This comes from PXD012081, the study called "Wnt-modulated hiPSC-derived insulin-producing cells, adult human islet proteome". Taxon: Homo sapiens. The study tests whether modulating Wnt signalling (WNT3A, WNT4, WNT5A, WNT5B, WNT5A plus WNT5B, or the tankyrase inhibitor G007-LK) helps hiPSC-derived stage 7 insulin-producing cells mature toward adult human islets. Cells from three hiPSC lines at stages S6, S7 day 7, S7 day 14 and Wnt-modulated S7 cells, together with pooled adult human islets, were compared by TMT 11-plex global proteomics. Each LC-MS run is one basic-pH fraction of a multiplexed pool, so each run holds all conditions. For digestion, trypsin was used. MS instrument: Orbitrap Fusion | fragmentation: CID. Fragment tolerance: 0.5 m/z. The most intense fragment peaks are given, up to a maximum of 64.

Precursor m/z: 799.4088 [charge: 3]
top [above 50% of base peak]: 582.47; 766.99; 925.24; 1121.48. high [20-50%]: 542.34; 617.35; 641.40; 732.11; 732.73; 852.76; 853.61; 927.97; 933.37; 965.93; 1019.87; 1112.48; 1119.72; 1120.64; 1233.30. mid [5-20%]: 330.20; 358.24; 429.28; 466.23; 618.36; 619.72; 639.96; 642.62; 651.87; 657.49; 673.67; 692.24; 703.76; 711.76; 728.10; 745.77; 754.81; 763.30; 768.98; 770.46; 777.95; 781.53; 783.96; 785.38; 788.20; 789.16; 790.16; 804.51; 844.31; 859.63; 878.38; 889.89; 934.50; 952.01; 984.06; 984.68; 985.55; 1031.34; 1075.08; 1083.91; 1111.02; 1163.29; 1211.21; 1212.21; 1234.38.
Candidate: (tmt)-QAIVYEGQDK(tmt)NPEMC(cam)R, probability 99%
Modifications: a TMT 6/10/11-plex tag on the N-terminus, a TMT 6/10/11-plex tag on K10 and carbamidomethylation on C15
Chemical formula: C96[13C]8H168N26[15N]2O32S2
Calculated monoisotopic mass: 2395.2030 Da
Precursor mass error: +0.7 ppm
Backbone bonds with an ion: 11 of 15
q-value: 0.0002
Precursor neutral mass: 2395.205 Da
Peak labels:
* 330.20 = a1
* 358.24 = b1
* 429.28 = b2
* 466.23 = y3
* 542.34 = b3
* 582.47 = y7++
* 617.35 = b9++
* 639.96 = y8++
* 641.40 = b4
* 692.24 = y5
* 703.76 = y9++
* 732.73 = y10++
* 804.51 = b5
* 878.38 = y12++
* 927.97 = y13++
* 933.37 = b6
* 934.50 = b6 isotope
* 965.93 = b13++
* 984.68 = y14++
* 1019.87 = y15++